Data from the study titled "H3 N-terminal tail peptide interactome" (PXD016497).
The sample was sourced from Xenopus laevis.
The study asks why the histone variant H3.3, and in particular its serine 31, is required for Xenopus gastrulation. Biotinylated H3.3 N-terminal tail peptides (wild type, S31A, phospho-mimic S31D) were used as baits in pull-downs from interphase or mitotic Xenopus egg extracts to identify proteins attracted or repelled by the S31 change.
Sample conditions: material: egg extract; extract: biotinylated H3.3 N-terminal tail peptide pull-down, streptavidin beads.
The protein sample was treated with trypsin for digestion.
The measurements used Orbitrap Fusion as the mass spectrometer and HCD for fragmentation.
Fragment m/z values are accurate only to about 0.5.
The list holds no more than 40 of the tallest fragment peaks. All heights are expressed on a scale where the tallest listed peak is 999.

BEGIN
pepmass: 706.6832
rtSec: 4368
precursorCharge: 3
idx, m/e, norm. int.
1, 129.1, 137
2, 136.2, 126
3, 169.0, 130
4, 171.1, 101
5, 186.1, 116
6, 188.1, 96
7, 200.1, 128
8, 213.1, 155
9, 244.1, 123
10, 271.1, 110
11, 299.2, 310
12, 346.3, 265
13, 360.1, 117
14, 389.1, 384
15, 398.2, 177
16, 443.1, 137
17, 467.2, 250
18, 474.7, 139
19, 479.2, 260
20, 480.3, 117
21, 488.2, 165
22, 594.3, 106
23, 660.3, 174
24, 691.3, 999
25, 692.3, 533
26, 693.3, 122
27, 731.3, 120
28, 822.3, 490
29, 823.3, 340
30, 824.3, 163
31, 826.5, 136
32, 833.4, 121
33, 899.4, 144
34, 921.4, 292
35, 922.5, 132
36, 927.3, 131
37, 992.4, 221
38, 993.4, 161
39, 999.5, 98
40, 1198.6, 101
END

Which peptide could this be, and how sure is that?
{"IGQPAPDFTAQAVMPDGQFK": "99%"}

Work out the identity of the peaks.
y1-H2O = 129.1, b2 = 171.1, a3 = 271.1, b3 = 299.2, y6++ = 346.3, b5 = 467.2, y4 = 479.2, y5 = 594.3, y6 = 691.3, y6 M+1 = 692.3, y7 = 822.3, y15++ or b8 = 826.5, a9 = 899.4, y8 = 921.4, y8 M+1 = 922.5, b9 = 927.3, y9 = 992.4, y9 M+1 = 993.4

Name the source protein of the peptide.
thioredoxin-dependent peroxiredoxin (prdx1.S, Q6GQB3), residues 8 to 27 (not unique: other genes encoding it, 1).

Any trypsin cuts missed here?
It has none.